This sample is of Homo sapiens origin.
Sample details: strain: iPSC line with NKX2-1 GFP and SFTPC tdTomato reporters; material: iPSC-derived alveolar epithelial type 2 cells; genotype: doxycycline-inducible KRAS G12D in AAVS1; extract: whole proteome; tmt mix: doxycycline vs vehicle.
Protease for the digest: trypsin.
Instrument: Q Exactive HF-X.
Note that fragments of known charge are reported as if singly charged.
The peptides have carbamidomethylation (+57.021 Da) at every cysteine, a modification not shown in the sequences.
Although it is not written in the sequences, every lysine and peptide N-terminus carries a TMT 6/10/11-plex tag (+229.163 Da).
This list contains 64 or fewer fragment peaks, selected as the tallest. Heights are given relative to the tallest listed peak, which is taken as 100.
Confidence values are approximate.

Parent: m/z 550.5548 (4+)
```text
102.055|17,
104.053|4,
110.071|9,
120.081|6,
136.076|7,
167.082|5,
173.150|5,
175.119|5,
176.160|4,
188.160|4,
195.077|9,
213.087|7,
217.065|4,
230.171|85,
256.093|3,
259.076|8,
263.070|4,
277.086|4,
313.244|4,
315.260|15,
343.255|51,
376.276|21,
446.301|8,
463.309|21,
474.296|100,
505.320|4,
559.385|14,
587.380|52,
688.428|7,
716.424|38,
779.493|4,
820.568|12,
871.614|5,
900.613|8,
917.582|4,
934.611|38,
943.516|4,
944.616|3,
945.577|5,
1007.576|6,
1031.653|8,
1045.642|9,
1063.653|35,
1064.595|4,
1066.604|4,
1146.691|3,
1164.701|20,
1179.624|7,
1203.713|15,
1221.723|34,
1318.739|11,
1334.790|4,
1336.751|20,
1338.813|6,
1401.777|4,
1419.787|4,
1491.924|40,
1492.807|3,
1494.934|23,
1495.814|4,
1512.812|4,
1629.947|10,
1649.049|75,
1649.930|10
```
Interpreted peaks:
102.055: imm(E)
104.053: imm(M)
230.171: whole tag
259.076: EM[+15.9949]-H2O internal
263.070: M[+15.9949]D internal
277.086: EM[+15.9949] internal
315.260: a1
343.255: b1
376.276: y1
446.301: a2
463.309: y2
474.296: b2
559.385: a3
587.380: b3
688.428: a4
716.424: b4
820.568: y3
917.582: y4-NH3
934.611: y4
1045.642: y5-H2O
1063.653: y5
1146.691: y6-H2O
1164.701: y6
1203.713: y7-H2O
1221.723: y7
1318.739: y8-H2O
1336.751: y8
1419.787: y9-CH4SO
Likeliest peptide: LMIEM[+15.9949]DGTENKSK
Conf.: very strong
Elemental formula: C85[13C]12H166N19[15N]3O30S2
Calculated mass: 2198.1895 Da
Precursor error: +0.3 ppm
Share of listed intensity explained: 67%
Protein's organism: Homo sapiens
Observed mass: 2198.190 Da